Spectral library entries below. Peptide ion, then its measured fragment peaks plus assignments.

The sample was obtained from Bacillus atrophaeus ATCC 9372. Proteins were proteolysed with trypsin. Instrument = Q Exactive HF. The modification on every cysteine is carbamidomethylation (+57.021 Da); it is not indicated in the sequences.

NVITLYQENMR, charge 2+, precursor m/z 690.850
> (101.071 5) <imm(Q)>
> (102.056 4) <imm(E)>
> (104.053 4) <imm(M)>
> (110.072 6)
> (120.081 9)
> (127.086 5)
> (129.102 24)
> (130.086 5)
> (136.076 23) <imm(Y)>
> (141.102 5)
> (145.097 13)
> (147.113 6)
> (169.097 11)
> (169.134 5)
> (173.092 8)
> (175.119 14) <y1>
> (185.165 9) <internal VI-28>
> (186.123 100) <a2>
> (187.144 14) <internal IT-28>
> (197.127 5) <internal IT-18>
> (213.160 7) <internal VI>
> (214.118 75) <b2>
> (215.140 13) <internal IT>
> (230.080 5)
> (240.134 5)
> (242.148 4)
> (256.130 4)
> (267.114 5)
> (310.211 4)
> (312.178 5)
> (327.203 21) <b3>
> (339.205 4)
> (410.239 14) <b4-18>
> (411.237 4)
> (420.203 8) <y3>
> (428.250 8) <b4>
> (523.324 4) <b5-18>
> (534.271 4)
> (538.267 7)
> (544.780 4)
> (549.244 10) <y4>
> (677.301 21) <y5>
> (681.832 4)
> (682.345 6)
> (701.380 7)
> (732.385 4)
> (734.390 15)
> (809.366 5)
> (816.404 4)
> (835.355 7)
> (840.365 62) <y6>
> (856.398 4)
> (861.430 4)
> (862.439 7)
> (953.450 32) <y7>
> (955.434 5)
> (978.463 3)
> (995.457 4)
> (1010.471 4)
> (1037.475 4) <y8-17>
> (1045.491 4)
> (1054.498 87) <y8>
> (1088.533 6)
> (1167.579 47) <y9>
Probability correct: 99%

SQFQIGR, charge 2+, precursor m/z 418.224
> (60.045 73) <a1>
> (60.056 4)
> (70.029 5)
> (70.066 13)
> (71.086 10)
> (72.081 45)
> (84.045 7) <imm(Q-17)>
> (84.081 12)
> (85.102 6)
> (86.097 72) <imm(L/I)>
> (87.056 5)
> (101.071 7) <imm(Q)>
> (102.055 6)
> (105.066 100)
> (110.071 11)
> (112.087 7) <imm(R-17)>
> (115.087 4)
> (116.071 4)
> (120.080 24) <imm(F)>
> (129.102 22)
> (130.086 6)
> (136.075 6)
> (147.113 11)
> (149.023 13)
> (157.133 5)
> (158.092 30) <y1-17>
> (164.033 9)
> (165.103 4)
> (169.132 5)
> (175.119 82) <y1>
> (176.120 4) <y1+i>
> (181.060 40)
> (185.164 10)
> (186.123 4)
> (188.103 8) <a2>
> (197.128 16)
> (198.088 6) <b2-18>
> (199.070 14) <b2-17>
> (215.115 6) <y2-17>
> (215.138 17)
> (216.097 99) <b2>
> (225.123 6)
> (232.139 25) <y2>
> (265.876 5)
> (271.176 5)
> (276.133 16) <internal QF>
> (288.202 71)
> (303.176 9)
> (328.198 6) <y3-17>
> (345.223 37) <y3>
> (363.164 8) <b3>
> (365.702 14)
> (382.209 11)
> (386.191 7)
> (387.165 5)
> (390.225 4)
> (399.236 27)
> (400.228 14)
> (456.257 13) <y4-17>
> (473.283 39) <y4>
> (603.335 4)
> (620.350 99) <y5>
> (622.364 4)
> (731.384 5) <y6-17>
Probability correct: 99%